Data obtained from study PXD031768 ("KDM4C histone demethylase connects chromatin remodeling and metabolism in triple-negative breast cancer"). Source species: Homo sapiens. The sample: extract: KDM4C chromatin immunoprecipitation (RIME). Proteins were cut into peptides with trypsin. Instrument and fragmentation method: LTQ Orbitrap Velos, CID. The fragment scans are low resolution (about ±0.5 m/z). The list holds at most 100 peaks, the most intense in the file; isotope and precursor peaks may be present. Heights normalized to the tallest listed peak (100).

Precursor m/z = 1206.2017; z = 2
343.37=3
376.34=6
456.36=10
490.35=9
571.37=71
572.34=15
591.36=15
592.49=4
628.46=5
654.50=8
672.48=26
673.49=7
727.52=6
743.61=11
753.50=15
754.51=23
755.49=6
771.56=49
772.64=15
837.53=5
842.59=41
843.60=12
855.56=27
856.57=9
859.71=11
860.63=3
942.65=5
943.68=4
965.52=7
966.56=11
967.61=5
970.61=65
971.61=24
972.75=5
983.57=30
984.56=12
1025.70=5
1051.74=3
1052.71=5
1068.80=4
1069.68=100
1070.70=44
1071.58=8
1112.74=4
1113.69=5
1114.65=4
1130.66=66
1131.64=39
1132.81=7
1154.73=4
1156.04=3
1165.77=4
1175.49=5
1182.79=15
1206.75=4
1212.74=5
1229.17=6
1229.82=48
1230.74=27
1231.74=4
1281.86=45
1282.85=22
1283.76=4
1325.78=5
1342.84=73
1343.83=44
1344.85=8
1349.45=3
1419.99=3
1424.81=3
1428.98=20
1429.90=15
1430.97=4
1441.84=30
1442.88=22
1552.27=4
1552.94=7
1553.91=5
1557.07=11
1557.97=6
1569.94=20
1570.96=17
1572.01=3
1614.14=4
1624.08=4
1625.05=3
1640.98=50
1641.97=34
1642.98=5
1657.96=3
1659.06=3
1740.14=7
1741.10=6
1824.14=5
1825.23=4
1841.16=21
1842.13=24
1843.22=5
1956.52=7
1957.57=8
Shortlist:
  [+229.1629]-IIDTVAQVIVFQTYTNK[+229.1629] [99%]
Molecular formula: C106[13C]8H185N23[15N]2O31
Calculated mass: 2410.3877 Da
Share of listed intensity explained: 90%
Source protein: Protein mono-ADP-ribosyltransferase PARP4 (PARP4, Q9UKK3)
Location: 632-648
Taxon: Homo sapiens
Observed mass: 2410.389 Da
Order not fixed by the main ion series: none
Peak annotations: 1069.68: b8; 1342.84: y9; 571.37: b3; 1130.66: y7; 970.61: b7; 1640.98: y12; 771.56: b5; 1229.82: y8; 1281.86: b10; 1343.83: y9 13C; 1070.70: b8 13C; 842.59: b6; 1131.64: y7 13C; 1641.97: y12 13C; 983.57: y6; 1441.84: y10; 855.56: y5; 1230.74: y8 13C; 672.48: b4; 1842.13: y14 13C; 971.61: b7 13C; 754.51: y4; 1442.88: y10 13C; 1282.85: b10 13C; 1841.16: y14; 1428.98: b11; 1569.94: y11; 1570.96: y11 13C; 772.64: b5 13C; 591.36: y3; 1182.79: b9; 572.34: b3 13C; 753.50: b5-H2O; 1429.90: b11 13C; 984.56: y6 13C; 843.60: b6 13C; 1557.07: b12; 743.61: a5; 966.56: y6-NH3; 456.36: b2; 490.35: y2; 856.57: y5 13C; 654.50: b4-H2O; 965.52: y6-H2O; 1740.14: y13; 1552.94: y11-NH3; 673.49: b4 13C; 1741.10: y13 13C; 376.34: y1; 1557.97: b12 13C; 755.49: y4 13C; 1052.71: b8-NH3; 1824.14: y14-NH3; 1212.74: y8-NH3; 942.65: a7; 1113.69: y7-NH3; 1325.78: y9-NH3; 837.53: y5-H2O; 967.61: y6-NH3 13C; 1553.91: y11-NH3 13C; 592.49: y3 13C; 1825.23: y14-NH3 13C; 1112.74: y7-H2O; 1165.77: b9-NH3; 1114.65: y7-NH3 13C; 343.37: b1; 1657.96: b13; 1424.81: y10-NH3; 1051.74: b8-H2O; 1659.06: b13 13C